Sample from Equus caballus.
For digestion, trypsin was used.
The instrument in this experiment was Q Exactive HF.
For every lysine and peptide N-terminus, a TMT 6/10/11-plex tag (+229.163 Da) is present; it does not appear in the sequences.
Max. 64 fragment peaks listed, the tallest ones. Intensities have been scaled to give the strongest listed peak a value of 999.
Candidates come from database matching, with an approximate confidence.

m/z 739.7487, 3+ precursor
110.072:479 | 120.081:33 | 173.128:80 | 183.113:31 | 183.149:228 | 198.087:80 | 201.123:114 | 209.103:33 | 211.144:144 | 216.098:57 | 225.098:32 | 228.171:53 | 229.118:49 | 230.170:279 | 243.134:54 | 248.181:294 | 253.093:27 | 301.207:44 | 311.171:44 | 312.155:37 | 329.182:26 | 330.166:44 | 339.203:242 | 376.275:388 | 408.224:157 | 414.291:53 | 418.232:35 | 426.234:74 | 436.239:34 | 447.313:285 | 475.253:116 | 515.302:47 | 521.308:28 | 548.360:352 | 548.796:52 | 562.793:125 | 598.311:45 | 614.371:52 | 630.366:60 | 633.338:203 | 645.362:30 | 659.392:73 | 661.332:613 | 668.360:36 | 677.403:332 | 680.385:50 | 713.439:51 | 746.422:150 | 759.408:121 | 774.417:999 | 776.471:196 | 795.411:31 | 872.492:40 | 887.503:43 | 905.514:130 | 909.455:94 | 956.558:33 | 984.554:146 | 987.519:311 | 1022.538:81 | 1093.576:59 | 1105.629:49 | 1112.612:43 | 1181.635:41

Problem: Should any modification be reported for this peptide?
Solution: No modifications to list.

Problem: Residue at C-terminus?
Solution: Lysine, i.e. K.

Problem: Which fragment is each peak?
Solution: y1 +K (376.275), y2 +A (447.313), y3 +T (548.360), y4 +E (677.403), y4(2+) (339.203), y5 +V (776.471), y6 +E (905.514), y8 +SL (1105.629), b2 +GM (418.232), b3 +G (475.253), b4 +W (661.332), b5 +I (774.417), b7 +PI (984.554), b8 +Q (1112.612), y4-18 (659.392), y6-18 (887.503), b9-18 (1181.635), a4 (633.338), a5 (746.422), a7 (956.558), internal SL-28 (173.128), internal SL-18 (183.113), internal IP-28 (183.149), internal QS-18 (198.087), internal SL (201.123), internal IP (211.144), internal QS (216.098), internal EV (229.118), internal LE (243.134), internal IQS-18 (311.171), internal SLE-18 (312.155), internal IQS (329.182), internal SLE (330.166), internal PIQS (426.234), internal PIQSLE (668.360), whole tag (230.170)

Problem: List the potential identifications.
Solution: GMGWIPIQSLEVETAK [99%]

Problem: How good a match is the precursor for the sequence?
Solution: The calculated value is m/z 739.7500, and the resulting error is -1.7 ppm.